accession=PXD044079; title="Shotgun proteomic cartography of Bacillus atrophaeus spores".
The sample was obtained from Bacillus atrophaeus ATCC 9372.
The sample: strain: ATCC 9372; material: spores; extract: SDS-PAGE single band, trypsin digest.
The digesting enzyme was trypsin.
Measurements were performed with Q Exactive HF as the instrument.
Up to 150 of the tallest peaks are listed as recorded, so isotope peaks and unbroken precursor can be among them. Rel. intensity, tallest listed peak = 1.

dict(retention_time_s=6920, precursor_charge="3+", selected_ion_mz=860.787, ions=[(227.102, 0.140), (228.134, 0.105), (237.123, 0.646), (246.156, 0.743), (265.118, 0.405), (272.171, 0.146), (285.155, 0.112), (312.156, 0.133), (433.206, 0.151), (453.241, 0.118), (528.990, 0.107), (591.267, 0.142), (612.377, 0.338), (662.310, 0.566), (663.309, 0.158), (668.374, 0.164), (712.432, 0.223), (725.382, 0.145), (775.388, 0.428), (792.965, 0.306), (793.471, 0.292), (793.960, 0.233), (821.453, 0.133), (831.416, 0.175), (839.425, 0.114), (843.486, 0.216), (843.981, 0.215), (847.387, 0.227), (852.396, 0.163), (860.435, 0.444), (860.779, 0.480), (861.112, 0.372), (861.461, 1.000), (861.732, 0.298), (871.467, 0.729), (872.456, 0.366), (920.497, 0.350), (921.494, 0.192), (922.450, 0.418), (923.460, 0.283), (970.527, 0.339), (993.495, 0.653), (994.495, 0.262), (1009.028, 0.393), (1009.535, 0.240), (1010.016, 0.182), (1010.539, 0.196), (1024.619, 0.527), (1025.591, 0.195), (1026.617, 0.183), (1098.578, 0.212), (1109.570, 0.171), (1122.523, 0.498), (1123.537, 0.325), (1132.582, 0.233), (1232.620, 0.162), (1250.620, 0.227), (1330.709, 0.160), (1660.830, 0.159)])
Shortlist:
#1 TYVSIKDIPDVVKEAFIATEDAR | very strong, 99%
PTMs: none; Molecular formula: C116H186N28O38; Theoretical neutral mass: 2579.3483 Da; Share of listed intensity explained: 49%; Backbone bonds with an ion: 12 of 22; From protein: Peptidoglycan glycosyltransferase (Penicillin-binding proteins 1A and 1B) (BATR1942_09020, A0ABN3ZBA4); Position in protein: 100-122; Precursor neutral mass: 2579.339 Da
Peak assignments:
* 237.123 = a2+
* 246.156 = y2+
* 265.118 = b2+
* 433.206 = b4-H2O+
* 591.267 = y5+
* 662.310 = y6+
* 663.309 = y6+ iso1
* 775.388 = y7+
* 821.453 = b15-NH3++
* 860.779 = parent+++
* 861.112 = parent+++ iso1
* 920.497 = b8+
* 921.494 = b8+ iso1
* 922.450 = y8+
* 923.460 = y8+ iso1
* 993.495 = y9+
* 994.495 = y9+ iso1
* 1009.028 = y18++
* 1009.535 = y18++ iso1
* 1122.523 = y10+
* 1132.582 = b10+
* 1232.620 = y11-H2O+
* 1250.620 = y11+
* 1330.709 = b12+
* 1660.830 = y15+